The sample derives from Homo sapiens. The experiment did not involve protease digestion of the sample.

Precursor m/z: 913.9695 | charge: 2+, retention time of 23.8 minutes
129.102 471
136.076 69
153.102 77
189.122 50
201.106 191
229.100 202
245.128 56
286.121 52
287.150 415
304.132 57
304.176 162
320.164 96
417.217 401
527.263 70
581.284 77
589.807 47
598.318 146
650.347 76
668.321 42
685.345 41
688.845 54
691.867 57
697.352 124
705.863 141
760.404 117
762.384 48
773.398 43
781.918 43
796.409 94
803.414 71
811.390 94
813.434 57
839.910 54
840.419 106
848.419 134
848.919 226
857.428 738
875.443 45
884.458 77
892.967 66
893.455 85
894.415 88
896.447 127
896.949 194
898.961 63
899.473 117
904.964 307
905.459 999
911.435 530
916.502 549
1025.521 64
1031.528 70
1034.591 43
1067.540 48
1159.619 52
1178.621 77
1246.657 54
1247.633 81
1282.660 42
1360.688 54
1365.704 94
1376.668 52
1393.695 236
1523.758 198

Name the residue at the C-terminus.
Leucine or isoleucine, symbol L/I.

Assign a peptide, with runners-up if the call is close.
FRYNSKDRKSQPMGL (near certain)

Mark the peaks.
precursor-NH3 2+ (905.46), y8 (916.50), b7 (911.44), b2-NH3 (287.15), y4 (417.22), precursor-H2O 2+ (904.96), b11-NH3 (1393.70), b14 2+ isotope (848.92), internal PM (229.10), y13 (1523.76), internal PM-CO (201.11), b2 (304.18), b9 2+ (598.32), b11 2+ (705.86), b14 2+ (848.42), b11-NH3 2+ (697.35), y7 (760.40), y8-NH3 (899.47), b14-NH3 2+ isotope (840.42), y3 (320.16), b13-NH3 2+ (811.39), b6 (796.41), b7-NH3 (894.42), b4 (581.28), y9 (1031.53), imm. Y (136.08), y11 (1246.66), b14-NH3 2+ (839.91), y12 (1360.69), y10 (1159.62), internal PMG (286.12), y2 (189.12), y13 2+ (762.38), b8 (1067.54), b9-NH3 2+ (589.81), b10 (1282.66), b5 (668.32)

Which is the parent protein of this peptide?
Zinc-alpha-2-glycoprotein (AZGP1, P25311), residues 59 to 73.

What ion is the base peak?
Peak at m/z 905.459, assigned precursor-NH3 2+: the whole peptide after loss of ammonia.